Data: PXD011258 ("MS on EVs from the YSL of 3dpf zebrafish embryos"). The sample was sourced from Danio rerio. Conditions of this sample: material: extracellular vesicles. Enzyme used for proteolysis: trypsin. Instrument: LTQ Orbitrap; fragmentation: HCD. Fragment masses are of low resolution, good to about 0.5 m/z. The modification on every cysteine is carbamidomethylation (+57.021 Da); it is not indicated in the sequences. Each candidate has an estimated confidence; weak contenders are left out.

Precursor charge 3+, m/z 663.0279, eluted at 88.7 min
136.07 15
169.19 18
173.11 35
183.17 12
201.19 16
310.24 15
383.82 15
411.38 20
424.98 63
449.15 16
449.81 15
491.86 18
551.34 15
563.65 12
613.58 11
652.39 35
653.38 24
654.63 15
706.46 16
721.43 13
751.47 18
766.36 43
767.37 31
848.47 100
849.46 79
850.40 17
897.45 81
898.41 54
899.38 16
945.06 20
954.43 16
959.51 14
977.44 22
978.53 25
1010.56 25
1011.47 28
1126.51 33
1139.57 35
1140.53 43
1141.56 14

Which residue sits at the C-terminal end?
K (lysine).

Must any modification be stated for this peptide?
No reportable modification.

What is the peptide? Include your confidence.
#1 VNGRPLEMIEPVTLQYK - 0.99

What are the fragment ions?
y2 +YK (310.24), y4 +LQ (551.34), y5 +T (652.39), y6 +V (751.47), y7 +P (848.47), y7^2+ (424.98), y8 +E (977.44), b7 (766.36), b7^2+ (383.82), b8 +M (897.45), b8^2+ (449.15), b9 +I (1010.56), b10 +E (1139.57), y8-18 (959.51), immonium Y (136.07), b8 isotope (898.41)

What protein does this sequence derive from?
Small ribosomal subunit protein uS9 (rps16, Q1LWH1), residues 34 to 50.

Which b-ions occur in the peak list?
b7, b8, b9 and b10.